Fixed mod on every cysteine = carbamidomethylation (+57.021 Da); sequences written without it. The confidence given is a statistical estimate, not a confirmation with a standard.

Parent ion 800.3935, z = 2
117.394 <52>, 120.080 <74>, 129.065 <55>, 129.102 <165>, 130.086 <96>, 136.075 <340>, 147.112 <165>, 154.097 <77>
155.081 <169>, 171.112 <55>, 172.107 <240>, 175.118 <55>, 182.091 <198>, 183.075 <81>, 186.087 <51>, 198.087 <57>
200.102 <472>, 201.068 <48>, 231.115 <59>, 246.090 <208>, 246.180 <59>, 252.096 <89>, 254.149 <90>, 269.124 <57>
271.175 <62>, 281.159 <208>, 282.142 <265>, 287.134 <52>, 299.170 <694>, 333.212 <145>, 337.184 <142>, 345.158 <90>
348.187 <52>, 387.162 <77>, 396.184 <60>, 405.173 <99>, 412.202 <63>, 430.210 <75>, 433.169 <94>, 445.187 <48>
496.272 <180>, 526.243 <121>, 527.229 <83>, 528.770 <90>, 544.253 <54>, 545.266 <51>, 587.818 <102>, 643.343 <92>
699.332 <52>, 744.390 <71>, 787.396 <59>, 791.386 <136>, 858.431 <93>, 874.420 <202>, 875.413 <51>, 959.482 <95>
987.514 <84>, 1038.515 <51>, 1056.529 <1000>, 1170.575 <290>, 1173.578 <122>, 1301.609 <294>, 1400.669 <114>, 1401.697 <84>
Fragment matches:
ion	m/z
y1	147.112
y2	246.180
y3	333.212
y4	496.272
y5	643.343
y6	744.390
y7	858.431
y8	959.482
y9	1056.529
y9++	528.770
y10	1170.575
y11	1301.609
b2	200.102
b3	299.170
b4	430.210
b5	544.253
y1-H2O	129.102
y1-NH3	130.086
y9-H2O	1038.515
b2-H2O	182.091
b2-NH3	183.075
b3-H2O	281.159
b3-NH3	282.142
b4-H2O	412.202
b5-H2O	526.243
b5-NH3	527.229
a2	172.107
a3	271.175
precursor-H2O++	791.386
internal-AV	171.112
internal-VM	231.115
internal-MN	246.090
internal-VMN	345.158
imm F	120.080
imm Y	136.075
Peptide call: QAVMNPTNTFYSVK (near certain)
Elemental formula: C71H110N18O22S
Theoretical neutral mass: 1598.7763 Da
Error: -2.4 ppm
Intensity explained: 73%
Cleavages seen: 12 of 13
Precursor neutral mass: 1598.772 Da

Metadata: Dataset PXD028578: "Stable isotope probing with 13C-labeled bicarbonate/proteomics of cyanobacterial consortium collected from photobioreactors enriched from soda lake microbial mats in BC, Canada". Sample details: organism: cyanobacterial consortium (Candidatus Phormidium alkaliphilum with heterotrophic bacteria); material: cell pellet; treatment: 13C-bicarbonate (2% 13C); setting: stirred photobioreactor, 16:8 h light:dark. The digest was prepared with trypsin. Run on Q Exactive, fragmented with HCD.